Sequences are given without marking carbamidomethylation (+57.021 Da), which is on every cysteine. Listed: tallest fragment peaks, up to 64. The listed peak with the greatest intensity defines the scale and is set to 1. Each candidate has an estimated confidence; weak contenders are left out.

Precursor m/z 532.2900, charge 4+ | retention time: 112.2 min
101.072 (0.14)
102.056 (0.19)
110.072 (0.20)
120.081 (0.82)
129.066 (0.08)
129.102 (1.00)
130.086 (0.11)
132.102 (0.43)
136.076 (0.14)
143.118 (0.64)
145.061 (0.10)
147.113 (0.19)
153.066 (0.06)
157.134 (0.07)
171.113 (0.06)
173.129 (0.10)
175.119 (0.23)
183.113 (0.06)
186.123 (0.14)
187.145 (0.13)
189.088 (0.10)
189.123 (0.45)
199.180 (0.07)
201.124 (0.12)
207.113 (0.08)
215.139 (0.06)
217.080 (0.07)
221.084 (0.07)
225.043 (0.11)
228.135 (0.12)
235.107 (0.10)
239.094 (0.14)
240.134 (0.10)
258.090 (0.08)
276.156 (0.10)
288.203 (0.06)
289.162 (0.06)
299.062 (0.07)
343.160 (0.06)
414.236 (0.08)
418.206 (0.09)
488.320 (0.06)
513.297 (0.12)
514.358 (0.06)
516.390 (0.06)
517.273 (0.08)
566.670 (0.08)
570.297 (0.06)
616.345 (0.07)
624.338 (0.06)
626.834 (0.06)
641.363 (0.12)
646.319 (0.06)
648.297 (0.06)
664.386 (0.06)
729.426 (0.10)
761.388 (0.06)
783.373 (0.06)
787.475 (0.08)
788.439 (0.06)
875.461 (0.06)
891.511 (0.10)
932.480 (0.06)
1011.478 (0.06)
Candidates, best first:
  KFENEIILKLDHEVEGGR - 0.90
Modifications: none
Elemental formula: C94H152N26O30
Share of listed intensity explained: 25%
Cleavages seen: 11 of 17
Protein's organism: Homo sapiens
Precursor neutral mass: 2125.131 Da
Explained peaks: [(102.06, "imm. E"), (110.07, "imm. H"), (120.08, "imm. F"), (175.12, "y(1)"), (289.16, "y(3)"), (343.16, "internal VEGG"), (418.21, "y(4)"), (517.27, "y(5)"), (570.30, "y(10)^2"), (626.83, "y(11)^2"), (646.32, "y(6)"), (648.30, "b(5)"), (761.39, "b(6)"), (783.37, "y(7)"), (1011.48, "y(9)")]

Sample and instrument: The sample was sourced from Homo sapiens. The sample: material: peripheral blood mononuclear cells; treatment: inflammatory stimulation plus dexamethasone; extract: nuclear proteins; method: Q Exactive LC-MS/MS. Proteolysis was carried out with trypsin. Frag. method: HCD.